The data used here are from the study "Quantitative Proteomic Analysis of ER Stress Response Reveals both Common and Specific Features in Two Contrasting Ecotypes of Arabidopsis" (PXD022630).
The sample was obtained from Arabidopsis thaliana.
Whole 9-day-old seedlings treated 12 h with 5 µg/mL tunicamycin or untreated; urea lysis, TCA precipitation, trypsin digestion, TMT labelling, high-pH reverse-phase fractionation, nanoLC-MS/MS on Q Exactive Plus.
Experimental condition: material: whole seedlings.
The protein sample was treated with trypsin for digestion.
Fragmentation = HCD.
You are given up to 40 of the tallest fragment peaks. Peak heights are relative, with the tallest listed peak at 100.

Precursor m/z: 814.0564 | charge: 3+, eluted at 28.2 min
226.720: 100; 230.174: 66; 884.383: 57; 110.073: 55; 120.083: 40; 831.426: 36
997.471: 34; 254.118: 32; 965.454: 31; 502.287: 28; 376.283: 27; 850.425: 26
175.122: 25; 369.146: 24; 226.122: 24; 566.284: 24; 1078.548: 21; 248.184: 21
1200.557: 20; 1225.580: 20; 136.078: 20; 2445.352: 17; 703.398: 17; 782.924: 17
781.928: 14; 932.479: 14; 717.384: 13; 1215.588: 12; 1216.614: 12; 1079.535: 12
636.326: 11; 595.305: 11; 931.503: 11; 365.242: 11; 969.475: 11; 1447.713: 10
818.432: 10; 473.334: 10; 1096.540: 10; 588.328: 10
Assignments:
m/z 175.122: y1 +R
m/z 850.425: y7
m/z 965.454: y8 +D
m/z 1078.548: y9 +L
m/z 595.305: b3 +(tmt)-YSD
m/z 884.383: b5 +C(cam)E
m/z 997.471: b6 +L
m/z 1096.540: b7 +V
m/z 1225.580: b8 +E
m/z 365.242: a1
m/z 969.475: a6
m/z 110.073: imm. H
m/z 136.078: imm. Y
m/z 230.174: whole tag
m/z 1079.535: y9 M+1
Putative peptide: (tmt)-YSDC(cam)ELVEHLDC(cam)SEVSLR
Confidence in the match: 0.99
Modifications: a TMT 6/10/11-plex tag on the N-terminus, carbamidomethylation on C4 and carbamidomethylation on C12; Precursor error: +9.2 ppm; Share of listed intensity explained: 42%; Bond coverage: 9 of 17; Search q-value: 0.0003; Precursor neutral mass: 2439.147 Da; Order not shown by the fragments: Y1-D3, C4-E5, C12-L17